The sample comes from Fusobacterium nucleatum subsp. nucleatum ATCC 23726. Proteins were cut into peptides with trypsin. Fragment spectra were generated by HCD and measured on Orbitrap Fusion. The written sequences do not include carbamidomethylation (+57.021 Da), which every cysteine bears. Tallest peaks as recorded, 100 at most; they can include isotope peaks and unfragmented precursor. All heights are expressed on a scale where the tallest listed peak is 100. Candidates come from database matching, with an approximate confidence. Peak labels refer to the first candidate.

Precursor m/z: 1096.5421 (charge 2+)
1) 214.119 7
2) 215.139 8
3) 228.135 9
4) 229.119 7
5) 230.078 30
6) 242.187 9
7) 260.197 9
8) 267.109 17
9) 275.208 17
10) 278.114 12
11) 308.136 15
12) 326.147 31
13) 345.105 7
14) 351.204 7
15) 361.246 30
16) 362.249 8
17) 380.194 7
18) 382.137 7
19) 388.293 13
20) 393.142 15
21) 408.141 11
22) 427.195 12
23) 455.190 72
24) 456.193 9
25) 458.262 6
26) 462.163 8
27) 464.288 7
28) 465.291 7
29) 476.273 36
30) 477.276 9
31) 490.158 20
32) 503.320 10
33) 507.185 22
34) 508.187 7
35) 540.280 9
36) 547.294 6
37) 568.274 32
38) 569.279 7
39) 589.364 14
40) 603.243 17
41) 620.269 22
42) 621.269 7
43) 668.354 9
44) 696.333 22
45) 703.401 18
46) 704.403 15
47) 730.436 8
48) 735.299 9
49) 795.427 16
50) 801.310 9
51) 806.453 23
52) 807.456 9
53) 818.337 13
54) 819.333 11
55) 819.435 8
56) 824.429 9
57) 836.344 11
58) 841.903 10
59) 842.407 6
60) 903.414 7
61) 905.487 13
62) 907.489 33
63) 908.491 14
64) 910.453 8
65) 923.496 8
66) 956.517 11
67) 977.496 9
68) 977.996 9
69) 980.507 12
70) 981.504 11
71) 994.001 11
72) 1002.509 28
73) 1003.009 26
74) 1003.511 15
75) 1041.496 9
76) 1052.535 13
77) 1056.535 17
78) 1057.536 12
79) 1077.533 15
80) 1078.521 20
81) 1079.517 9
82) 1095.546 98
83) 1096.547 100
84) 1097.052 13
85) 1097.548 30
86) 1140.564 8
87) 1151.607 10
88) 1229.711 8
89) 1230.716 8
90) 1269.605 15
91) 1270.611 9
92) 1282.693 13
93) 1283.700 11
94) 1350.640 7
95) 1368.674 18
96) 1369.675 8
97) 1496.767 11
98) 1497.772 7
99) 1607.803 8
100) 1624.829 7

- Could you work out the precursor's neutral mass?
  The neutral mass is 2191.070 Da, from (m/z − 1.00728) × 2.

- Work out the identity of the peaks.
    275.208 y2
  388.293 y3
  503.320 y4
  795.427 y6
  910.453 y7
  1041.496 y8
  1140.564 y9
  1269.605 y10
  1368.674 y11
  1496.767 y12
  1624.829 y13
  1002.509 y16^2
  326.147 b3
  455.190 b4
  568.274 b5
  696.333 b6
  824.429 b7
  923.496 b8
  1052.535 b9
  1151.607 b10
  1607.803 y13-NH3
  994.001 y16-NH3^2
  308.136 b3-H2O
  905.487 b8-H2O
  427.195 a4
  540.280 a5
  1096.547 prec^2
  380.194 internal HEI
  408.141 internal DYE
  456.193 b4 M+1
  569.279 b5 M+1
  1003.009 y16^2 M+1
  1003.511 y16^2 M+2
  1097.052 prec^2 M+1
  1097.548 prec^2 M+2
  1270.611 y10 M+1
  1369.675 y11 M+1
  1497.772 y12 M+1

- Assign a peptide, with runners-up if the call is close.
  TSHEIQKVEVMDYEDLKK
Match probability: 90%

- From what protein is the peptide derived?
  Putative pyruvate synthase (HMPREF3221_01642, A0A133NQM4), residues 176 to 193 (shared; other genes: 1).

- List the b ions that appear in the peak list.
  b3, b4, b5, b6, b7, b8, b9 and b10.

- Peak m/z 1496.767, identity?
  It is y12 at m/z 1496.767: the last 12 residues (KVEVMDYEDLKK), charge 1+.